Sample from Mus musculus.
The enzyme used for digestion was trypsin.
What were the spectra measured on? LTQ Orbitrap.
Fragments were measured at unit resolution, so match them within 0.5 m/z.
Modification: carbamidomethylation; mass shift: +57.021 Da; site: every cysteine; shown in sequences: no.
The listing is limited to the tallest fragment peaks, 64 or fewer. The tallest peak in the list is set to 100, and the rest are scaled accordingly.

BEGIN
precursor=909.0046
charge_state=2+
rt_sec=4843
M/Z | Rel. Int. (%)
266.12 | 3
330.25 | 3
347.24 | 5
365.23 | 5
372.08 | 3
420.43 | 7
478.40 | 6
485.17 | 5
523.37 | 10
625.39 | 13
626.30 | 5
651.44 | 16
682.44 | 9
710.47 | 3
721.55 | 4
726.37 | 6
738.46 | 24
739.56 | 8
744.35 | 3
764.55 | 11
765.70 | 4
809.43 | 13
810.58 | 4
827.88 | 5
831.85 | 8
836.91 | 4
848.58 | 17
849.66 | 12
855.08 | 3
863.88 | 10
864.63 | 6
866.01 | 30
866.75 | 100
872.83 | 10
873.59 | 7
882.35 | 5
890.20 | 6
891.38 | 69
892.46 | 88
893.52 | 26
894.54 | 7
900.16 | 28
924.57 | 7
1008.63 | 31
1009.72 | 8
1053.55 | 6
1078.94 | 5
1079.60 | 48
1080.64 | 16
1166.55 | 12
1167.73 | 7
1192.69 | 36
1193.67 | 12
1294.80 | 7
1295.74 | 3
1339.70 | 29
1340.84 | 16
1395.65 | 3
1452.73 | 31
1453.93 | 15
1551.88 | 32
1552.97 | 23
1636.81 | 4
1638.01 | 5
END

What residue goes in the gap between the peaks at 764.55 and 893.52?
Gap of 128.97 observed, consistent with residue mass 129.04 for glutamate (E).

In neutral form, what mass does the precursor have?
By the relation M = (m/z − 1.00728) × 2, M is 1815.995 Da.

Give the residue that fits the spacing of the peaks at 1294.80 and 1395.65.
They sit 100.85 apart, and that matches threonine (T) (residue mass 101.05).

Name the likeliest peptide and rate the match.
* HQVLFIADEIQTGLAR[+6.0201] | 99%

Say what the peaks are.
- b2, 266.12
- b4, 478.40
- y5, 523.37
- b5, 625.39
- b5 iso1, 626.30
- y6, 651.44
- a6, 710.47
- b6-NH3, 721.55
- b6, 738.46
- b6 iso1, 739.56
- y7, 764.55
- y7 iso1, 765.70
- b7, 809.43
- b7 iso1, 810.58
- y8, 893.52
- y8 iso1, 894.54
- precursor-H2O(2+), 900.16
- b8, 924.57
- y9, 1008.63
- y9 iso1, 1009.72
- b9, 1053.55
- y10, 1079.60
- y10 iso1, 1080.64
- b10, 1166.55
- b10 iso1, 1167.73
- y11, 1192.69
- y11 iso1, 1193.67
- b11, 1294.80
- b11 iso1, 1295.74
- y12, 1339.70
- y12 iso1, 1340.84
- b12, 1395.65
- b13 or y13, 1452.73
- y14, 1551.88
- y14 iso1, 1552.97
- b15, 1636.81
- b15 iso1, 1638.01

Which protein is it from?
Ornithine aminotransferase, mitochondrial (Oat, P29758), residues 256 to 271.

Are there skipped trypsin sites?
No, none.

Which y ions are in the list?
y5, y6, y7, y8, y9, y10, y11, y12 and y14.

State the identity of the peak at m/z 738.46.
At m/z 738.46: b6, corresponding to the first 6 residues (HQVLFI), charge 1+.